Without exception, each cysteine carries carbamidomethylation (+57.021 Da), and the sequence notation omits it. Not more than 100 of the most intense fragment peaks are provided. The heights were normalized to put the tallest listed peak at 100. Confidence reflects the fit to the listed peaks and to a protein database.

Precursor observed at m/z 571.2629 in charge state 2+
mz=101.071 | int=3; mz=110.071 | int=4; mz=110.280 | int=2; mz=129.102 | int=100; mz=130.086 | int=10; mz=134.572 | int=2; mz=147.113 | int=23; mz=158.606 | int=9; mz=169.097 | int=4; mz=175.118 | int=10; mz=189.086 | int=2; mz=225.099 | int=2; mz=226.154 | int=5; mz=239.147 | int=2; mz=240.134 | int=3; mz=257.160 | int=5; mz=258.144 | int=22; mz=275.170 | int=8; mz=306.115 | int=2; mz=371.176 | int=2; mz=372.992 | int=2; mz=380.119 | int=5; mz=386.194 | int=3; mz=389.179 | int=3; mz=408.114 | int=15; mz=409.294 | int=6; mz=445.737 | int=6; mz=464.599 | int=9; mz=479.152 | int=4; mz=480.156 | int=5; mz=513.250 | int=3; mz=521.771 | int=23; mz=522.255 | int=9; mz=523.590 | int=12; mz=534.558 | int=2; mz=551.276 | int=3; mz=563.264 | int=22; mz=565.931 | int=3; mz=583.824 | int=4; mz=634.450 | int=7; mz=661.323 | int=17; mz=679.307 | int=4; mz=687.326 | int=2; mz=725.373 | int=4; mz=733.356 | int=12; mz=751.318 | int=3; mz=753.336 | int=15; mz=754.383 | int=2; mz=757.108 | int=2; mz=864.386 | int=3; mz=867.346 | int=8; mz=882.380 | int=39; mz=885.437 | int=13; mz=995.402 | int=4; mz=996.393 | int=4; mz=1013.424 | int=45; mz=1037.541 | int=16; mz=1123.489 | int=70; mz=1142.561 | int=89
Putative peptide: KMESDFEQK (0.99)
Mods: none | Theoretical neutral mass: 1140.5121 Da | Matched intensity: 42% | Cleavages seen: 6 of 8 | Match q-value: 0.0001 | Measured neutral mass: 1140.511 Da | Order taken from the database: S4-D5, F6-E7
Peaks accounted for: y1-H2O 129.102, y8 1013.424, y7 882.380, y1 147.113, y2-NH3 258.144, y6 753.336, y1-NH3 130.086, b7 867.346, y2 275.170, y2-H2O 257.160, y8-NH3 996.393, b8 995.402, Q immonium 101.071, y7-H2O 864.386, b3 389.179, y3-H2O 386.194, y4 551.276, b3-H2O 371.176

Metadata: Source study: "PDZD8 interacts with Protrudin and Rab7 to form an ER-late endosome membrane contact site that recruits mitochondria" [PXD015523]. Species of origin: Homo sapiens. Recorded for this sample: strain: HCT116; material: cells; treatment: DSP crosslinking; extract: immunoprecipitation, on-bead tryptic digest. Protein cleavage by trypsin. Acquisition instrument: Q Exactive Plus. Multiply charged fragments may be listed at their singly charged m/z, since the data were charge-deconvoluted.